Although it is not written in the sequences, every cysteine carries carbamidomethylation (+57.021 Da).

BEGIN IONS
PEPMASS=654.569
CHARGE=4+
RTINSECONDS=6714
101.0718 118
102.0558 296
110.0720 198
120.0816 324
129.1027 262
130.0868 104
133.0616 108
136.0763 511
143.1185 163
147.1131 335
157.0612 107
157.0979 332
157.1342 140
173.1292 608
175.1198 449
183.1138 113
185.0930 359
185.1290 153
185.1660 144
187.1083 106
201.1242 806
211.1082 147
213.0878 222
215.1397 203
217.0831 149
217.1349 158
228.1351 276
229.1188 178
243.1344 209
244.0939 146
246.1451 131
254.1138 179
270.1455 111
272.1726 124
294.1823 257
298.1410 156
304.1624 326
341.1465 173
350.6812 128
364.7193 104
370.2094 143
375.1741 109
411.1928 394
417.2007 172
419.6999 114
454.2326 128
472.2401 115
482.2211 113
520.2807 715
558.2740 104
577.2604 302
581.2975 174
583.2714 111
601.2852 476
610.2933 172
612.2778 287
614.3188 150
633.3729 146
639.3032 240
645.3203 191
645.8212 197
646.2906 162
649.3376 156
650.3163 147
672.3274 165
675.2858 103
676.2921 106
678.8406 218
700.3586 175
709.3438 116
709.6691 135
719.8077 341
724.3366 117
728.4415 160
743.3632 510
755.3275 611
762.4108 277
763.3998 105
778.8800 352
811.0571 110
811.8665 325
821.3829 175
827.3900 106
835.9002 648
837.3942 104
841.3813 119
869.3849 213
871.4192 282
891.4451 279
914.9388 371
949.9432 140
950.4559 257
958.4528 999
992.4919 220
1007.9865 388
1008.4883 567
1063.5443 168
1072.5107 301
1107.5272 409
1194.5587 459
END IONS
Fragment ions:
y1: 175.12
y2: 304.16
y5: 577.26
y6: 724.34
y7: 821.38
y7++: 411.19
y10++: 614.32
y11++: 678.84
y12++: 743.36
y13++: 778.88
y14++: 835.90
y15++: 871.42
y16++: 914.94
y16+++: 610.29
y17+++: 639.30
y18++: 1007.99
y18+++: 672.33
y19++: 1072.51
y22+++: 811.06
b2: 185.09
b5: 472.24
b6: 601.29
b7: 700.36
b20+++: 709.34
y14-NH3++: 827.39
y17-NH3++: 949.94
b3-H2O: 254.11
b4-H2O: 341.15
b5-H2O: 454.23
b6-H2O: 583.27
a2: 157.10
precursor-NH3++++: 650.32
SL-CO internal: 173.13
SL-H2O internal: 183.11
VS internal: 187.11
SL internal: 201.12
EV-H2O internal: 211.11
LE-CO internal: 215.14
EV internal: 229.12
LE internal: 243.13
SSLE internal: 417.20
E immonium: 102.06
H immonium: 110.07
F immonium: 120.08
y18++ isotope: 1008.49
Proposed peptide: PSSSLEVSSANAEELRHPFSGEER
Reliability: confident
Modifications: none
Elemental formula: C109H171N33O42
Monoisotopic mass: 2614.2259 Da
Backbone bonds with an ion: 17 of 23
Protein match: A-kinase anchor protein 13 (AKAP13, Q12802)
Position in protein: 1616-1639
Taxon: Homo sapiens
Observed mass: 2614.247 Da
Residues the ladder does not order: P1-S2, S3-L5, L15-H17, G21-E22

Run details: The sample derives from Homo sapiens. Conditions of this sample: material: colorectal tissue, microdissected cells (FFPE); clinical group: adenoma. Peptides were produced with trypsin as the protease. Ion dissociation was performed by HCD.